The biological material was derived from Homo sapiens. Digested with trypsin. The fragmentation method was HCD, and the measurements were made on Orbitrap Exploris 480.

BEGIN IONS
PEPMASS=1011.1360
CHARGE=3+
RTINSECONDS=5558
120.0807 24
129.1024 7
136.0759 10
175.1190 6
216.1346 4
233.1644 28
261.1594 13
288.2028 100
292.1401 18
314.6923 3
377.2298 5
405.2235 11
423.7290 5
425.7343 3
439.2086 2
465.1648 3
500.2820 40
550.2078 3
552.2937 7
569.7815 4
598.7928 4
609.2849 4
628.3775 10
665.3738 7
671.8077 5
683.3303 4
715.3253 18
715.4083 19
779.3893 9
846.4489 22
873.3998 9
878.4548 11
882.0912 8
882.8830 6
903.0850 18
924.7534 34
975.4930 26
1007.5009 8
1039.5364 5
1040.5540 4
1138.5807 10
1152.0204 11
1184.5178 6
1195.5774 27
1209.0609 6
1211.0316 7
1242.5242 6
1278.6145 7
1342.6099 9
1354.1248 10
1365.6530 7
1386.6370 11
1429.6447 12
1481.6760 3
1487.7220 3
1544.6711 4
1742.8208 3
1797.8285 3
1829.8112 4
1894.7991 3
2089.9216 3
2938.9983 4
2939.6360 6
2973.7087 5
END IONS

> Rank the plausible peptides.
FLPGHLGM(ox)GLVEGYDSM(ox)GYEMSKPDLR [0.99]

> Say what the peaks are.
120.0807 (imm F) | 136.0759 (imm Y) | 175.1190 (y1+) | 216.1346 (SK internal) | 233.1644 (a2+) | 261.1594 (b2+) | 288.2028 (y2+) | 292.1401 (PGH internal) | 314.6923 (y5++) | 405.2235 (LPGH internal) | 423.7290 (y7++) | 465.1648 (EGYD internal) | 500.2820 (y4+) | 552.2937 (b5+) | 569.7815 (y9++) | 609.2849 (PGHLGM(ox) internal) | 628.3775 (y5+) | 665.3738 (b6+) | 671.8077 (y11++) | 683.3303 (y12-CH4SO++) | 715.3253 (y12++) | 715.4083 (y6+) | 846.4489 (y7+) | 882.8830 (y15++) | 975.4930 (y8+) | 1039.5364 (b10+) | 1195.5774 (y10+) | 1278.6145 (y11-CH4SO+) | 1342.6099 (y11+) | 1365.6530 (y12-CH4SO+) | 1429.6447 (y12+) | 1487.7220 (b14+) | 1544.6711 (y13+) | 1829.8112 (y16-CH4SO+)